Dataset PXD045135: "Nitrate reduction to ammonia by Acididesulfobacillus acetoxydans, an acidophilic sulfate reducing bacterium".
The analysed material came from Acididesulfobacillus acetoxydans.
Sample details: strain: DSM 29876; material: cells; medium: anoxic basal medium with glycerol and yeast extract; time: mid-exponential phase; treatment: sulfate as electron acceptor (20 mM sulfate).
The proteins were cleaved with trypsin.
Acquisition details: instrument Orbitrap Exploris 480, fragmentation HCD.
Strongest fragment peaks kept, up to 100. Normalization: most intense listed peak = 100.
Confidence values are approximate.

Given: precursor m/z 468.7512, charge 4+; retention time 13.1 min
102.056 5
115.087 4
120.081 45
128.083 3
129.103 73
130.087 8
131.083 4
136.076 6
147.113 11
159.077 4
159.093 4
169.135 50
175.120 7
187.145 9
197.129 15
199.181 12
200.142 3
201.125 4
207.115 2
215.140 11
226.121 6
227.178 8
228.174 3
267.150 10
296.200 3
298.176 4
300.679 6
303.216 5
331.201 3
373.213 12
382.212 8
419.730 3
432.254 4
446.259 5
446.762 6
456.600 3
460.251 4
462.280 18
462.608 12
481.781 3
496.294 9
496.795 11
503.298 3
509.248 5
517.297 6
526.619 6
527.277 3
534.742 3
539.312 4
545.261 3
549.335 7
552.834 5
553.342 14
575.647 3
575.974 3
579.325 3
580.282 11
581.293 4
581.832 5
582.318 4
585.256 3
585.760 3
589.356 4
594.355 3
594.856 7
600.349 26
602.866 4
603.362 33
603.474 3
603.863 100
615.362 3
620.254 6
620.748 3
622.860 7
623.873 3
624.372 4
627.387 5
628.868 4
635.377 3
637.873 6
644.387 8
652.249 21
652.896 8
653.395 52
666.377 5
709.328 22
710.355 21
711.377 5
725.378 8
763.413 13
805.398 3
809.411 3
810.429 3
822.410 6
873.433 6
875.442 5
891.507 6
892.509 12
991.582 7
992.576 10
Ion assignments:
y1	175.120
y2	303.216
y3	432.254
y4	503.298
y5	600.349
y5^2	300.679
y6	763.413
y6^2	382.212
y7	891.507
y7^2	446.259
y8^2	481.781
y9^2	517.297
y13^2	725.378
y14^3	526.619
y15^3	575.647
b6	710.355
a2	267.150
E immonium	102.056
F immonium	120.081
Y immonium	136.076
y7^2 13C	446.762
Shortlist: {"FFKSAEEAAKYPAEKR": "99%"}
Mods: none | Formula: C86H130N22O25 | Calculated monoisotopic mass: 1870.9577 Da | Mass error: +9.6 ppm | Share of listed intensity explained: 21% | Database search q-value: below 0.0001 | Protein: Uncharacterized ArCR, COG2043 (DEACI_1328, A0A8S0Y2D8) | Position in protein: 32-47 | Species: Acididesulfobacillus acetoxydans | Order taken from the database: S4-E6